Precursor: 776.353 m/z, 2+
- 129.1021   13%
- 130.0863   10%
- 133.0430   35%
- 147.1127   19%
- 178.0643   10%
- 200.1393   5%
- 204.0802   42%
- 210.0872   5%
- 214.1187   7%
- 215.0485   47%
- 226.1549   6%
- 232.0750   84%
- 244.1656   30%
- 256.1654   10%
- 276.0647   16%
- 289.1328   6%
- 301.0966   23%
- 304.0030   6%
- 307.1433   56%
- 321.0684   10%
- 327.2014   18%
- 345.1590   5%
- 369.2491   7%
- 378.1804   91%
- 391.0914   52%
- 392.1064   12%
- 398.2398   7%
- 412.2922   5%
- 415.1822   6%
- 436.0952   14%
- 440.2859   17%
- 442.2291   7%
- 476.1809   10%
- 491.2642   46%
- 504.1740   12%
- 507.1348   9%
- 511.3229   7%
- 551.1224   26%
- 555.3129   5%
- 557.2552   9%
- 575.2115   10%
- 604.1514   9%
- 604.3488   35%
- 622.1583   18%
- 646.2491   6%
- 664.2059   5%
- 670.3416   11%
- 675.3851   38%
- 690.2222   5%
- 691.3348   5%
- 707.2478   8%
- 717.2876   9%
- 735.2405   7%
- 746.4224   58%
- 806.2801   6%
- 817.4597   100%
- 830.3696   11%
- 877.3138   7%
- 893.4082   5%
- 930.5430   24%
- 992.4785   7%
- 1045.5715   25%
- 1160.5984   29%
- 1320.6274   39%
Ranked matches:
1. AC(cam)C(cam)DDIAAALIAC(cam)K | 99%
Modified residues: carbamidomethylation on C2, carbamidomethylation on C3 and carbamidomethylation on C13
Elemental formula: C62H106N18O22S3
Theoretical neutral mass: 1550.6891 Da
Matched intensity: 79%
Source protein: NACHT, LRR and PYD domains-containing protein 9 (NLRP9, Q7RTR0)
Protein's organism: Homo sapiens
Marked peaks:
y1-H2O: 129.1021
y1-NH3: 130.0863
C(cam) immonium: 133.0430
y1: 147.1127
a2: 204.0802
internal AAA: 214.1187
b2: 232.0750
internal IAA: 256.1654
internal C(cam)D: 276.0647
y2-H2O: 289.1328
y2: 307.1433
internal C(cam)C(cam): 321.0684
internal IAAA: 327.2014
internal IAC(cam): 345.1590
internal AALI: 369.2491
y3: 378.1804
internal C(cam)DD: 391.0914
b3: 392.1064
internal DDIA: 415.1822
internal C(cam)C(cam)D: 436.0952
y4: 491.2642
internal C(cam)DDI: 504.1740
b4: 507.1348
internal C(cam)C(cam)DD: 551.1224
b5-H2O: 604.1514
y5: 604.3488
b5: 622.1583
y6: 675.3851
a6: 707.2478
b6: 735.2405
y7: 746.4224
b7: 806.2801
y8: 817.4597
b8: 877.3138
y9: 930.5430
y10: 1045.5715
y11: 1160.5984
y12: 1320.6274

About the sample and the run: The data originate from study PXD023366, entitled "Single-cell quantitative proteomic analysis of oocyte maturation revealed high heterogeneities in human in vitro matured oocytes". Sample from Homo sapiens. Conditions of this sample: material: oocyte (single cell); time: metaphase II; treatment: in vivo maturation. The digesting enzyme was trypsin. Setup: Q Exactive HF, HCD.